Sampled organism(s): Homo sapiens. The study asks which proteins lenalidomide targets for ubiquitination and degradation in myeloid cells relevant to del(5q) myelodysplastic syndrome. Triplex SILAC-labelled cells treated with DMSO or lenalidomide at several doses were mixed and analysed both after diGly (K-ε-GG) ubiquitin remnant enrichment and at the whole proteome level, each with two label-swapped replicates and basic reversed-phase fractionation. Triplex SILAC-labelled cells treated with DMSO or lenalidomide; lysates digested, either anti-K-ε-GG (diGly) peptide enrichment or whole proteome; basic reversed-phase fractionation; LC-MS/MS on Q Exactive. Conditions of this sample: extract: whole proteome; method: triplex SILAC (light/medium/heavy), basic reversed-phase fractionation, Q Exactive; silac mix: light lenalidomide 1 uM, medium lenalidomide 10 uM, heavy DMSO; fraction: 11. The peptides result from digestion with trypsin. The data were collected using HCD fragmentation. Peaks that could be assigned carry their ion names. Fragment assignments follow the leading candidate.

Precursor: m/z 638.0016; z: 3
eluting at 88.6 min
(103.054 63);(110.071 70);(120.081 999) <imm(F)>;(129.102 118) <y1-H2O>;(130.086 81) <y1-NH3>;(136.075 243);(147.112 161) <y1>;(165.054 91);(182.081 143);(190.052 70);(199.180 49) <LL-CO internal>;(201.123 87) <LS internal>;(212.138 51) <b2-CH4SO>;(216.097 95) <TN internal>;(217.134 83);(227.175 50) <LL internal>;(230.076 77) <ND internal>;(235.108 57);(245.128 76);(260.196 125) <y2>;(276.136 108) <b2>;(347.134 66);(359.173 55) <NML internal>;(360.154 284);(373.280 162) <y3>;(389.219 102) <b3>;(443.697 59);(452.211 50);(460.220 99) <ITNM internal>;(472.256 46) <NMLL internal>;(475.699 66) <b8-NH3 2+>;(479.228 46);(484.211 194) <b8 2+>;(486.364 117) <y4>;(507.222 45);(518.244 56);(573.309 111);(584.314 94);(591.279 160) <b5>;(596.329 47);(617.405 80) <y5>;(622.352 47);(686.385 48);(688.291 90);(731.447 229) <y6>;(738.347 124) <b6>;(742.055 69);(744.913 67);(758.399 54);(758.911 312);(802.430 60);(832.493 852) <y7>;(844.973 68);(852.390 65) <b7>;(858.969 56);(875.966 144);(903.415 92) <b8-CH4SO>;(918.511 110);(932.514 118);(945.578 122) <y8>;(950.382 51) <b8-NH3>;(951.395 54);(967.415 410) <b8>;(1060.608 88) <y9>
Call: M[Oxidation]KLSDFNDITNMLLLK (confidence 99%)
Elemental formula: C84H142N20O26S2
Monoisotopic mass: 1910.9846 Da
Bonds covered: 13 of 15
Source protein: DNA-dependent protein kinase catalytic subunit (PRKDC, P78527)
Location: 3654-3669
Precursor neutral mass: 1910.983 Da
Stretches of unproven order: M1-K2, S4-D5